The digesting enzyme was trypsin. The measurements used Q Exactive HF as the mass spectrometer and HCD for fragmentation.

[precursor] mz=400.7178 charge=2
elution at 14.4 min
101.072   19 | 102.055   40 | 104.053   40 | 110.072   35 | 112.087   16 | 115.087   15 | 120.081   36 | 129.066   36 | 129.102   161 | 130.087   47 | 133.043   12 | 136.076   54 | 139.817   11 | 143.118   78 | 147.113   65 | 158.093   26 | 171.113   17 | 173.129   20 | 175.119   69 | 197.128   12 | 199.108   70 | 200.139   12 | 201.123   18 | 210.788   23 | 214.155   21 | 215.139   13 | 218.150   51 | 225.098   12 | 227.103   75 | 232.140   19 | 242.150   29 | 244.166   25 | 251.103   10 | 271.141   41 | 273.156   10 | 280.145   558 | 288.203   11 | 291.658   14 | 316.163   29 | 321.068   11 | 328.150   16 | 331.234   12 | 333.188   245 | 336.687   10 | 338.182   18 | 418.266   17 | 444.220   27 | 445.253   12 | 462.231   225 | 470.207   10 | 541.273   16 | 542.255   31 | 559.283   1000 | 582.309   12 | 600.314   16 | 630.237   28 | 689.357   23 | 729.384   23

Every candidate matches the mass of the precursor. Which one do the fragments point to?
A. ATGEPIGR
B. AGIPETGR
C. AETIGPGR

Choose B, AGIPETGR. Matching the b and y ions to the spectrum gives 3 for A, 10 for B and 3 for C.

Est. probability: 0.99
Labelled peaks:
101.072 a2
102.055 imm(E)
112.087 imm(R-17)
129.066 b2
143.118 int. GI-28
158.093 y1-17
171.113 int. GI
175.119 y1
199.108 int. PE-28
214.155 a3
227.103 int. PE
232.140 y2
242.150 b3
271.141 y5-18^2
280.145 y5^2
316.163 y3-17
328.150 int. PET
333.188 y3
336.687 y6^2
444.220 y4-18
462.231 y4
541.273 y5-18
542.255 y5-17
559.283 y5
729.384 y7